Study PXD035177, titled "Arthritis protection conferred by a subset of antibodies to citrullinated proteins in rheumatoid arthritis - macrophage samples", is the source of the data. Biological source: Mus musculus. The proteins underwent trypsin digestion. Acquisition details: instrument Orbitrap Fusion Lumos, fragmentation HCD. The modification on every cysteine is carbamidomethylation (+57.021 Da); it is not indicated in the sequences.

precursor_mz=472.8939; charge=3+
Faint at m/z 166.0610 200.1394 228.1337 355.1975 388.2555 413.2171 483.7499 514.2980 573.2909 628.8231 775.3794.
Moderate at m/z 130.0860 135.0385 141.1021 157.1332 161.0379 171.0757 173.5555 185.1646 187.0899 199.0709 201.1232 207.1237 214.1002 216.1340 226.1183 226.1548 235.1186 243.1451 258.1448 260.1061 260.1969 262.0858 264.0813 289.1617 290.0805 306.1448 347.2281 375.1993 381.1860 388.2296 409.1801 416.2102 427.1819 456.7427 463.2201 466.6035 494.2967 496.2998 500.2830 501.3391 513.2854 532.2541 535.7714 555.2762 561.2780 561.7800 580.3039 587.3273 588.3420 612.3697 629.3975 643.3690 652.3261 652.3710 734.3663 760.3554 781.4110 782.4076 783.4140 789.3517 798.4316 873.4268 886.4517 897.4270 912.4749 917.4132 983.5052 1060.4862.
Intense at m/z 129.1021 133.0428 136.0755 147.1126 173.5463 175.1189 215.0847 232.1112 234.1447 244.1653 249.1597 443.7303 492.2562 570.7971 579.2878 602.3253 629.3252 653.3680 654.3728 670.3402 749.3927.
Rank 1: CVSSPHFQVAER [very strong, 99%]
Elemental formula: C60H93N19O19S; Error: -1.2 ppm; Share of listed intensity explained: 30%; Bond coverage: 9 of 11; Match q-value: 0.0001
Peaks accounted for: 133.04 is a1, 175.12 is y1, 232.11 is a2, 260.11 is b2, 375.20 is y3, 409.18 is SSPH internal, 443.73 is y7^2, 492.26 is y8^2, 535.77 is y9^2, 579.29 is y10^2, 602.33 is y5, 628.82 is y11^2, 749.39 is y6, 886.45 is y7, 983.51 is y8
Probable second peptide in the scan: IYDLNKPEAEPK/3 at m/z 472.92, with 147.11 is y1, 244.17 is y2, 573.29 is y5, 670.34 is y6, 798.43 is y7, 912.47 is y8